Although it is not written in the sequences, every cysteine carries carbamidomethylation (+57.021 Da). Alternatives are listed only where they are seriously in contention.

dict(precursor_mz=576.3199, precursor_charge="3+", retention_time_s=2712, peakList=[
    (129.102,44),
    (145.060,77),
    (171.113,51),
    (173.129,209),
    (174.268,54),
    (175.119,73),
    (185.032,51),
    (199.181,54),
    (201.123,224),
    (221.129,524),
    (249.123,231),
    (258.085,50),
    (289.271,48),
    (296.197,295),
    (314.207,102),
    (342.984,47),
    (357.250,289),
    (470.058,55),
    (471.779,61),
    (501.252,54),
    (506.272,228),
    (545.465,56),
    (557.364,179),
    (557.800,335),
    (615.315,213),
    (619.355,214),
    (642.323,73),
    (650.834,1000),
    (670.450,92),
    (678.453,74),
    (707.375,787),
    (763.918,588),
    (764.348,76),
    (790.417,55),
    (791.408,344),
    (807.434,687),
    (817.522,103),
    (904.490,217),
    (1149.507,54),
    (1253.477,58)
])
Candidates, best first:
#1 LSLIADGDRLGEALQR [confident]
Formula: C73H127N23O25
Mass error: +0.3 ppm
Matched intensity: 59%
Bonds covered: 8 of 15
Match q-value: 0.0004
Source protein: Aspartate aminotransferase (aspC, Q55679)
Protein's organism: Synechocystis sp.
Measured neutral mass: 1725.938 Da
Residues the ladder does not order: G7-D8, R9-Q15
Fragment matches: 171.113 is internal LG; 173.129 is a2+; 175.119 is y1+; 201.123 is b2+; 296.197 is b3-H2O+; 314.207 is b3+; 471.779 is y8++; 557.800 is y10++; 615.315 is y11++; 642.323 is y12-NH3++; 650.834 is y12++; 707.375 is y13++; 763.918 is y14++; 807.434 is y15++
Apparently also in the isolation window: SGSTFITVPLK [z=2] - 145.060 is b2+; 357.250 is y3+; 557.364 is y5+; 670.450 is y6+; 817.522 is y7+

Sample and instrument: Source species: Synechocystis sp. PCC 6803 substr. GT-I. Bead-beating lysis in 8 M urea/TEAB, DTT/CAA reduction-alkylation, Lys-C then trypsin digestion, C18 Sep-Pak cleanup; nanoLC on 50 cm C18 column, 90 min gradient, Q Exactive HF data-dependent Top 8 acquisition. Recorded for this sample: strain: PCC 6803 substrain GT-I; material: cells; medium: BG-11; setting: turbidostat photobioreactor, artificial day-night light regime, 7% CO2. Digested with trypsin. Acquisition: HCD on Q Exactive HF.